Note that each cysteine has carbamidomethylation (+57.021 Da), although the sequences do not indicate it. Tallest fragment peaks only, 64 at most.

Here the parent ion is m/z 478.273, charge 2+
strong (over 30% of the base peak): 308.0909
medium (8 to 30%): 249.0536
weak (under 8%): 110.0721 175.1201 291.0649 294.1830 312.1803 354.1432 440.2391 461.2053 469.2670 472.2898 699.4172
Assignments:
ion	m/z
y1	175.12
y4	472.29
y6	699.42
b3-NH3	354.14
precursor-H2O(2+)	469.27
Call: QQNLPVTR, 90%
Formula: C40H70N14O13
Calculated mass: 954.5247 Da
Cleavages seen: 3 of 7
Protein: Sec1 family domain-containing protein 1 (SCFD1, Q8WVM8)
Protein positions: 542-549
Residues whose order the peaks leave open: N3-L4, P5-T7

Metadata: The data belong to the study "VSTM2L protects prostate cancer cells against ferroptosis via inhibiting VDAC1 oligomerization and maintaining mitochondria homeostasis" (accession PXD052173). Taxonomy: Homo sapiens. Sample conditions: strain: LNCaP; material: cells; health: prostate cancer; genotype: overexpression of Flag-VDAC1; treatment: anti-Flag pull-down of VDAC1; extract: anti-Flag immunoprecipitate, gel bands. Proteins were cut into peptides with trypsin. Tandem mass spectra were obtained on Q Exactive HF by means of HCD fragmentation.